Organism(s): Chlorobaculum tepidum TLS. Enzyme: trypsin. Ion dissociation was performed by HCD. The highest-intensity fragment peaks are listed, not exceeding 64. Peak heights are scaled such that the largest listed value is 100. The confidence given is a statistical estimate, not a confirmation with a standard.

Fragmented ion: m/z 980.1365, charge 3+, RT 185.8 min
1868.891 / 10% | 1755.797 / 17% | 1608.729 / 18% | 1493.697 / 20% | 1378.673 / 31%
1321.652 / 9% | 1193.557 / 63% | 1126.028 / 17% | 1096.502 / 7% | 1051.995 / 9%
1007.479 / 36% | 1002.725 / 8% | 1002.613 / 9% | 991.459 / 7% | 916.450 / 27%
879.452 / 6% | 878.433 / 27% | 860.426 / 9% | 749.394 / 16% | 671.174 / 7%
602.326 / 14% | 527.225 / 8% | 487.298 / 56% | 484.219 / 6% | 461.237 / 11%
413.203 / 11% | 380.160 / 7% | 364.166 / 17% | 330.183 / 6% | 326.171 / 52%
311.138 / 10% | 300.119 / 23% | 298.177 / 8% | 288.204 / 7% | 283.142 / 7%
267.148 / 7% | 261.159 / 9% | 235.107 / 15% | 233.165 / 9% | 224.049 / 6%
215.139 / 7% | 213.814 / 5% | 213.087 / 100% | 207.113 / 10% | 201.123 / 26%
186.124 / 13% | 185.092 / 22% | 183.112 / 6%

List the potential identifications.
ISPDLYFSFLFDDGKWEEFDAQLR
Match confidence: 0.99
Competing matches: -

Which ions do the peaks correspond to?
288.204 [y2] | 487.298 [y4] | 602.326 [y5] | 749.394 [y6] | 878.433 [y7] | 1007.479 [y8] | 1193.557 [y9] | 1321.652 [y10] | 1378.673 [y11] | 1493.697 [y12] | 1608.729 [y13] | 1755.797 [y14] | 1868.891 [y15] | 1051.995 [y17^2] | 201.123 [b2] | 298.177 [b3] | 413.203 [b4] | 860.426 [y7-18] | 183.112 [b2-18] | 185.092 [internal SP] | 186.124 [internal GK] | 207.113 [internal FS-28] | 213.087 [internal PD] | 233.165 [internal FL-28] | 235.107 [internal FS] | 261.159 [internal FL] | 283.142 [internal YF-28] | 300.119 [internal SPD] | 311.138 [internal YF] | 326.171 [internal PDL]